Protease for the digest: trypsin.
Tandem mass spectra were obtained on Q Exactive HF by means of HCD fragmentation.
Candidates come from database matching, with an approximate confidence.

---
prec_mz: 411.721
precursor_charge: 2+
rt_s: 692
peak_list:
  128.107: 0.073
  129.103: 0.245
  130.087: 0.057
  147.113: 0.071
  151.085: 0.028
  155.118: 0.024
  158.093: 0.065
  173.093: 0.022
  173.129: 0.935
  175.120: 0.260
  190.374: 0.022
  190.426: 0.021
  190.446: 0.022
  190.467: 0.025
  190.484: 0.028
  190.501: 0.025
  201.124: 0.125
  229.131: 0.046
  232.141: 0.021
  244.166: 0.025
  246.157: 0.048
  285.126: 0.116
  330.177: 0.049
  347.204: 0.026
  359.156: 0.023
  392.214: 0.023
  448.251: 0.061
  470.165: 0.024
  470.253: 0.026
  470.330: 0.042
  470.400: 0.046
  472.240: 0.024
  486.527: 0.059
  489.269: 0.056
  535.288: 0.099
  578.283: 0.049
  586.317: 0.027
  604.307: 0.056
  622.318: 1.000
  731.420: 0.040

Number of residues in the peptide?
Residue count: 8.

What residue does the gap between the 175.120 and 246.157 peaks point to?
Here the gap is 71.037, a match for alanine (A) with its residue mass of 71.037.

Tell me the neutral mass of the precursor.
821.427 Da; that is (m/z − 1.00728) times 2.

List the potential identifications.
TVSSTTAR (99%)

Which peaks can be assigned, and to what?
y1-NH3 158.093 | internal TA 173.093 | a2 173.129 | y1 175.120 | b2 201.124 | y2-NH3 229.131 | y2 246.157 | y3-NH3 330.177 | y3 347.204 | y4 448.251 | y5 535.288 | y6-H2O 604.307 | y6 622.318

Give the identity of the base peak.
m/z: 622.318 | Ion: y6 | Description: the last 6 residues (SSTTAR), charge 1+

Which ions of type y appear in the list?
y1, y2, y3, y4, y5 and y6.

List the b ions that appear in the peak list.
b2.

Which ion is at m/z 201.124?
m/z 201.124 is labelled b2, which refers to the first 2 residues (TV), charge 1+.